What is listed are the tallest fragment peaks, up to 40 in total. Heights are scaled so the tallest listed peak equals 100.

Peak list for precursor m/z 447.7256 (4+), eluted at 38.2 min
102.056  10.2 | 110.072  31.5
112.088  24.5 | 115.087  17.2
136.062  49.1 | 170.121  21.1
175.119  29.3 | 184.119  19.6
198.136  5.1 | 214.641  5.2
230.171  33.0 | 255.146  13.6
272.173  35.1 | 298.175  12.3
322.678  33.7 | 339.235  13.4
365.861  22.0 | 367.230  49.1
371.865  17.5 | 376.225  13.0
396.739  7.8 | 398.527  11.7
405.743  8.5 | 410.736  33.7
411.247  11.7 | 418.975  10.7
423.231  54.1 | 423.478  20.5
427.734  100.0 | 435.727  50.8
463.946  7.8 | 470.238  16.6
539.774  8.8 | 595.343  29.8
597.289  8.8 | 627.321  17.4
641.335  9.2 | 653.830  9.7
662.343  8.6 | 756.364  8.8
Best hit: [TMT6plex]-HLDRS[Phospho]PESERPR (99%)
Mass error: +3.0 ppm
Matched intensity: 65%
Cleavages seen: 8 of 11
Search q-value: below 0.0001
Protein: RNA-binding protein 15 (Rbm15, Q0VBL3)
Residues: 651-662
Organism: Mus musculus
Residues whose order the peaks leave open: L2-D3, P6-E7, S8-E9
Explained peaks:
Imm-E: 102.06
Imm-H: 110.07
Imm-R-NH3: 112.09
y1+: 175.12
b1++: 184.12
y3++: 214.64
cleaved tag: 230.17
y2-NH3+: 255.15
y2+: 272.17
b3++: 298.18
y5++: 322.68
a1+: 339.24
b1+: 367.23
b4++: 376.23
b5-H3PO4++: 410.74
y3-NH3+: 411.25
precursor-H3PO4++++: 423.23
precursor-H3PO4++++ isotope: 423.48
y7++: 435.73
y8-H3PO4++: 470.24
b3+: 595.34
y5-NH3+: 627.32
y11-H3PO4++: 662.34
y6-NH3+: 756.36

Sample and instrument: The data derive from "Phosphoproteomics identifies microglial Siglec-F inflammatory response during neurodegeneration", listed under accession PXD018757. Taxonomy: Mus musculus. Phosphoproteomics of mouse models of neurodegeneration (CK-p25, 5XFAD, Tau P301S) in hippocampus and cortex, compared with wild-type or control mice. TMT-multiplexed peptides were enriched for phosphotyrosine, MAPK/CDK substrate motifs or global phosphopeptides. The sample: method: TMT labelled, phosphopeptide enrichment, LC-MS/MS. Protein digestion was performed with trypsin. MS2 fragmentation method: HCD.